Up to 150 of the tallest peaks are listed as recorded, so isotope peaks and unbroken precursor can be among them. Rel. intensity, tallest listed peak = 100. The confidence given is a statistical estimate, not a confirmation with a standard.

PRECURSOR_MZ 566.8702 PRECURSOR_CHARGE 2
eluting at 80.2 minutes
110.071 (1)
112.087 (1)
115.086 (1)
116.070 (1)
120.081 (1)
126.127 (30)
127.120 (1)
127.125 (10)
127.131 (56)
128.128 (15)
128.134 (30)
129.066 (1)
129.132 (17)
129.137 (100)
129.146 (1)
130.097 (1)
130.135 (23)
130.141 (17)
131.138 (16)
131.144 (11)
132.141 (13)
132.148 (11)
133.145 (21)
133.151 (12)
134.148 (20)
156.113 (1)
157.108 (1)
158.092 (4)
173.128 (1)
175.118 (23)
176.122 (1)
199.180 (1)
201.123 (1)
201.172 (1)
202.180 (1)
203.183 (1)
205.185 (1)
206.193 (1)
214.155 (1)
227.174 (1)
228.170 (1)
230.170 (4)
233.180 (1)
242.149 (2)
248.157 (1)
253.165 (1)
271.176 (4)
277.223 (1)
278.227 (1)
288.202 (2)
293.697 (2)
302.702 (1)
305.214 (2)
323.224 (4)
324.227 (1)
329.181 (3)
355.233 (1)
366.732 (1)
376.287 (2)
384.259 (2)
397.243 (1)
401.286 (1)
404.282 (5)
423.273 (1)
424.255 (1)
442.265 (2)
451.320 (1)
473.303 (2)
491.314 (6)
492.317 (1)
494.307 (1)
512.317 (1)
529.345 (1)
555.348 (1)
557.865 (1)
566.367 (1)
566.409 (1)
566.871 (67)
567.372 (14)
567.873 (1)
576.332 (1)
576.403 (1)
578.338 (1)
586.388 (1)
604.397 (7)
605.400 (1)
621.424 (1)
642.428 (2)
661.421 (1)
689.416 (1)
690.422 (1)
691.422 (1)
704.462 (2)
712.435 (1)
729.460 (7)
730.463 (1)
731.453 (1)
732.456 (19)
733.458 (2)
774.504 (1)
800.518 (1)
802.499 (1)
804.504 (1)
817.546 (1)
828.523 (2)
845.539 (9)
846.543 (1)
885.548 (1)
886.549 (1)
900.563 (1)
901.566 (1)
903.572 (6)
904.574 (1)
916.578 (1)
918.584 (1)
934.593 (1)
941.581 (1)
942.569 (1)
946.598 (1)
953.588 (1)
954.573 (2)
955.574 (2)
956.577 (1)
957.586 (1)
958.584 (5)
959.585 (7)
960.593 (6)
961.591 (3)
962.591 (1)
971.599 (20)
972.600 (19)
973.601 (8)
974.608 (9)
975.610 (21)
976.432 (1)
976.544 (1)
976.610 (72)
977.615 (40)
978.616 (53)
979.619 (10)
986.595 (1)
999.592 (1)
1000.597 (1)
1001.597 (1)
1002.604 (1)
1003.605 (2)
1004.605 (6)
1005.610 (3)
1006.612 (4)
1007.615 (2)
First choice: [TMTpro]-VSLQLLR
Confidence: 99%
Competing matches: n/a
Calculated monoisotopic mass: 1131.7300 Da; Precursor error: -3.7 ppm; Bond coverage: 6 of 6; Order not shown by the fragments: none
Explained peaks: 129.137 (tag reporter), 566.871 (p++), 127.131 (tag reporter), 126.127 (tag reporter), 128.134 (tag reporter), 130.135 (tag reporter), 175.118 (y1), 133.145 (tag reporter), 134.148 (tag reporter), 732.456 (b4), 130.141 (tag reporter), 129.132 (tag reporter), 131.138 (tag reporter), 128.128 (tag reporter), 567.372 (p++ 13C), 132.141 (tag reporter), 133.151 (tag reporter), 132.148 (tag reporter), 131.144 (tag reporter), 127.125 (tag reporter), 845.539 (b5), 604.397 (b3), 729.460 (y6), 491.314 (b2), 404.282 (b1), 271.176 (y2-NH3), 158.092 (y1-NH3), 329.181 (internal-SLQ), 305.214 (cleaved tag), 376.287 (a1), 733.458 (b4 13C), 384.259 (y3-NH3), 442.265 (internal-SLQL), 288.202 (y2), 704.462 (a4), 642.428 (y5), 473.303 (b2-H2O), 355.233 (internal-LQL), 529.345 (y4), 401.286 (y3), 846.543 (b5 13C), 817.546 (a5), 512.317 (y4-NH3), 557.865 (p-H2O++), 730.463 (y6 13C), 576.403 (a3), 112.087 (R-NH3 immonium), 605.400 (b3 13C), 586.388 (b3-H2O), 176.122 (y1 13C), 567.873 (p++ 13C2), 712.435 (y6-NH3), 129.146 (tag reporter), 157.108 (y1-H2O), 492.317 (b2 13C), 127.120 (tag reporter)

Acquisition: organism=Homo sapiens. Digestion of the proteins employed trypsin. Peptides were fragmented with HCD and the spectra were recorded on Orbitrap Exploris 480.